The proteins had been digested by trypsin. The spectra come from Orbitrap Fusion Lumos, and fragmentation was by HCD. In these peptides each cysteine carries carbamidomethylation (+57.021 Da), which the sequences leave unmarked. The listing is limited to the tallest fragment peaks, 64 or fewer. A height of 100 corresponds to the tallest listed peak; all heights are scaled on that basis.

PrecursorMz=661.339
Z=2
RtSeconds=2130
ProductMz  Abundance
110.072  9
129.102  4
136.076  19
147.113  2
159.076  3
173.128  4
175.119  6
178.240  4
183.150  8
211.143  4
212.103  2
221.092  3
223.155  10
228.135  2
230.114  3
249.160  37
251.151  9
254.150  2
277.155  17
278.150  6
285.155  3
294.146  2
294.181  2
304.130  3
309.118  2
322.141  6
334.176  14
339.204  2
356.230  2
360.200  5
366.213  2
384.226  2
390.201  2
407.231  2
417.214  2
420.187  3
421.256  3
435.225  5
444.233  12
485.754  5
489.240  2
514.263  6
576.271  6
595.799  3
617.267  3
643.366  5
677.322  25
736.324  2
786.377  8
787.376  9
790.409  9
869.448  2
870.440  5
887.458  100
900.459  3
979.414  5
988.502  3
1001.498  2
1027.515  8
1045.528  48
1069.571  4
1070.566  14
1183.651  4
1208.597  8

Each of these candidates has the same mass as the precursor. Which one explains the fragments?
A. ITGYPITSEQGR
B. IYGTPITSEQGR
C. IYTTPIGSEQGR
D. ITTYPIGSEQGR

B, i.e. IYGTPITSEQGR. In terms of matched b and y ions, the counts are 10 for A, 14 for B, 7 for C and 5 for D.

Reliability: 0.99
Identified fragments:
136.076: immonium Y
159.076: internal GT
175.119: y1
183.150: internal PI-CO
211.143: internal PI
221.092: internal YG
249.160: a2
277.155: b2
304.130: internal YGT-H2O
322.141: internal YGT
334.176: b3
360.200: y3
407.231: a4
417.214: b4-H2O
435.225: b4
444.233: y8++
485.754: y9-H2O++
489.240: y4
514.263: b5-H2O
576.271: y5
595.799: y11-H2O++
677.322: y6
790.409: y7
869.448: y8-H2O
870.440: y8-NH3
887.458: y8
988.502: y9
1027.515: y10-H2O
1045.528: y10
1208.597: y11